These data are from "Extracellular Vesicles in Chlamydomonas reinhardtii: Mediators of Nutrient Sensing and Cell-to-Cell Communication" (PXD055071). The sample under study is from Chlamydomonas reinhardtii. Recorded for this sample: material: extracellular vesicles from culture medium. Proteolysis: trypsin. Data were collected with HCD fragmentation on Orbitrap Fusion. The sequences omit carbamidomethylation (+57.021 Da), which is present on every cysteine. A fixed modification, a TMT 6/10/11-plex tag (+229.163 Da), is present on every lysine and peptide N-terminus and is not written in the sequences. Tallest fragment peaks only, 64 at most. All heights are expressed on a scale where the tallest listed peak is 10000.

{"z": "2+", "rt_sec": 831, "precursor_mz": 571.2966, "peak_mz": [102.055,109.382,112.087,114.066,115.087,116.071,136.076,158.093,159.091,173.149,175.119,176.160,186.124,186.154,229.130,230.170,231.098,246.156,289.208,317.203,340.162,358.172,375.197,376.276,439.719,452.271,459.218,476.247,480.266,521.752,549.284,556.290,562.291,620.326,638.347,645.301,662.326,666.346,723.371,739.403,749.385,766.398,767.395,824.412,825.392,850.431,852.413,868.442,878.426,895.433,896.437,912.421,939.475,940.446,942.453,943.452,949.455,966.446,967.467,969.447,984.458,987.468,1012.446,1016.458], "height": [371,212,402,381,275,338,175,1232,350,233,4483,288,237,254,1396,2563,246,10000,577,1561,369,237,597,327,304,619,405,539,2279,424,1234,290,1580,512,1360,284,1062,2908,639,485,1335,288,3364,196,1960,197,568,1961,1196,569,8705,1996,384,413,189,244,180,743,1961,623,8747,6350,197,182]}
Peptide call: SYWTEAR (confidence 99%)
PTMs: only the fixed ones | Formula: C49[13C]4H77N12[15N]O15 | Share of listed intensity explained: 67% | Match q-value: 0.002 | Source protein: Oxygen-evolving enhancer protein 3, chloroplastic (PSBQ, P12852) | Protein positions: 119-125 | Species: Chlamydomonas reinhardtii
Peak identities: 102.055: imm E; 112.087: imm R-NH3; 136.076: imm Y; 158.093: y1-NH3; 159.091: imm W; 175.119: y1; 229.130: y2-NH3; 230.170: tag ion; 231.098: int(TE); 246.156: y2; 289.208: a1; 317.203: b1; 358.172: y3-NH3; 375.197: y3; 452.271: a2; 459.218: y4-NH3; 476.247: y4; 480.266: b2; 562.291: parent-H2O++; 638.347: a3; 645.301: y5-NH3; 662.326: y5; 666.346: b3; 739.403: a4; 749.385: b4-H2O; 767.395: b4; 825.392: y6; 868.442: a5; 878.426: b5-H2O; 896.437: b5; 939.475: a6; 949.455: b6-H2O; 967.467: b6